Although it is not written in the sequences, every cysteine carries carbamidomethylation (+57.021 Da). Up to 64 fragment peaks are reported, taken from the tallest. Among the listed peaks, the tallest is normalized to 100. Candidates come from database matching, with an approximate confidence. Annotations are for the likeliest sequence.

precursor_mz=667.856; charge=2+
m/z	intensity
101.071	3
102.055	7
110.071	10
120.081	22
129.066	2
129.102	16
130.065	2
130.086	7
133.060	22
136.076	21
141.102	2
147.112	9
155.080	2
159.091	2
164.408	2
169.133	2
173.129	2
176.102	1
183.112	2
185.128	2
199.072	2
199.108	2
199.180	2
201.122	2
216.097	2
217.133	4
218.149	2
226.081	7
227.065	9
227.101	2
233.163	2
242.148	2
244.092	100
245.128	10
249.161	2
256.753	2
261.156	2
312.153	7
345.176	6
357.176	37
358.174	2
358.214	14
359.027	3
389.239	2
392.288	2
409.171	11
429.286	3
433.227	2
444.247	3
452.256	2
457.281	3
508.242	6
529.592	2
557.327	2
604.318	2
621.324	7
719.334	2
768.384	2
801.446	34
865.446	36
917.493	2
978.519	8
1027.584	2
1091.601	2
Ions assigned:
147.112 y1+
409.171 y3+
508.242 y4+
621.324 y5+
768.384 y6+
865.446 y7+
433.227 y7++
978.519 y8+
1091.601 y9+
244.092 b2+
357.176 b3+
129.102 y1-H2O+
130.086 y1-NH3+
345.176 y3-CH4SO+
444.247 y4-CH4SO+
557.327 y5-CH4SO+
801.446 y7-CH4SO+
226.081 b2-H2O+
227.065 b2-NH3+
216.097 a2+
217.133 internal PF-CO
242.148 internal QL
245.128 internal PF
358.214 internal LPF
457.281 internal PFLV
604.318 internal PFLVM(ox)
101.071 Q immonium
120.081 F immonium
Interpretation: DQLLPFLVM(ox)DK
Assignment confidence: almost certain, 99%
Formula: C61H99N13O18S
Intensity explained: 74%
Backbone bonds with an ion: 8 of 10
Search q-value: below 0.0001
Protein: SLC5A6 (MEDL_6259, A0A8S3Q3W2)
Protein positions: 314-324
Taxon: Mytilus edulis
Measured neutral mass: 1333.697 Da
Order not shown by the fragments: D1-Q2, M9-D10

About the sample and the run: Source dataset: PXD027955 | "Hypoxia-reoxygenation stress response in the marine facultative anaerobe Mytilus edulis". The analysed material came from Mytilus edulis. The study tests how isolated mitochondria of the blue mussel respond to acute hypoxia-reoxygenation stress (10 min anoxia then 15 min reoxygenation) compared with normoxic controls. Enriched mitochondrial phosphoproteins were analysed by label-free LC-MS/MS in five biological replicates per condition. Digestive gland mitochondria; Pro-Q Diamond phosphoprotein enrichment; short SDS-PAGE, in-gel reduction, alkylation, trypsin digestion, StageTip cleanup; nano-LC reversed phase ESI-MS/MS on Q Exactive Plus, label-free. The sample: material: digestive gland mitochondria; extract: phosphoprotein enrichment; treatment: hypoxia-reoxygenation (10 min anoxia, 15 min reoxygenation). Digestion of the proteins employed trypsin.